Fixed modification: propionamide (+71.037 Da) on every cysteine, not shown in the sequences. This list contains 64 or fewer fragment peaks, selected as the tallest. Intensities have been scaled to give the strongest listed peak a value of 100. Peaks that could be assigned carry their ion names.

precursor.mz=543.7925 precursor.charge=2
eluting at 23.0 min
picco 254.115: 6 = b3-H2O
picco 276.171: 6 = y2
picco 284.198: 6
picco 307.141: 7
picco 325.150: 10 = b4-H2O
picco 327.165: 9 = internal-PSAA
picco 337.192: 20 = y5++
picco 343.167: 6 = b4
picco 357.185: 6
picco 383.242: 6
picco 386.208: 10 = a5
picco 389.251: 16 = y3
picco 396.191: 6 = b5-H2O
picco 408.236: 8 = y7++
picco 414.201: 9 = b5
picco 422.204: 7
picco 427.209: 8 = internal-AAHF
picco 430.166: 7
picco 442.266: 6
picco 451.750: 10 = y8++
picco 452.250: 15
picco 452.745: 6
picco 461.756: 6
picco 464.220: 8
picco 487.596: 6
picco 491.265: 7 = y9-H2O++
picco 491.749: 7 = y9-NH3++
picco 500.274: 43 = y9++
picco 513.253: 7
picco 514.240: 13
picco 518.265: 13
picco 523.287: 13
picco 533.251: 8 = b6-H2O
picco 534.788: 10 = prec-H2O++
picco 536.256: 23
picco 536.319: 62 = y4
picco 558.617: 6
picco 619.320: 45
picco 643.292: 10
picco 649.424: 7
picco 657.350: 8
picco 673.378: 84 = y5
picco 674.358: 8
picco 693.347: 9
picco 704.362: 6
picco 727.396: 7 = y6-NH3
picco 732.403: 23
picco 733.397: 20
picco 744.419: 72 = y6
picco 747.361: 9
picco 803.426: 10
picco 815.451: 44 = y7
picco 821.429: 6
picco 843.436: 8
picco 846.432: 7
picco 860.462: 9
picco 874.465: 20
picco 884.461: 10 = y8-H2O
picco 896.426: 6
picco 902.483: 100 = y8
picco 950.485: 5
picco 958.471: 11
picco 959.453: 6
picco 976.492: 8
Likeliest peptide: SPSAAHFITR
How sure: almost certain
Formula: C48H75N15O14
Precursor error: +8.0 ppm
Bonds covered: 8 of 9
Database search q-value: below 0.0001
Source protein: Probable aminopeptidase NPEPL1 (NPEPL1, Q8NDH3)
Species: Homo sapiens
Precursor neutral mass: 1085.570 Da
Specificity: one end was not made by the enzyme

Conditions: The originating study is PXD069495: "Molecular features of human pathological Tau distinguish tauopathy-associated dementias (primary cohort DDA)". The sample under study is from Homo sapiens. Conditions of this sample: material: cerebral cortex; clinical group: Alzheimer disease; extract: sarkosyl-insoluble fraction. Proteolytic enzyme: trypsin. Note that the instrument was timsTOF Pro.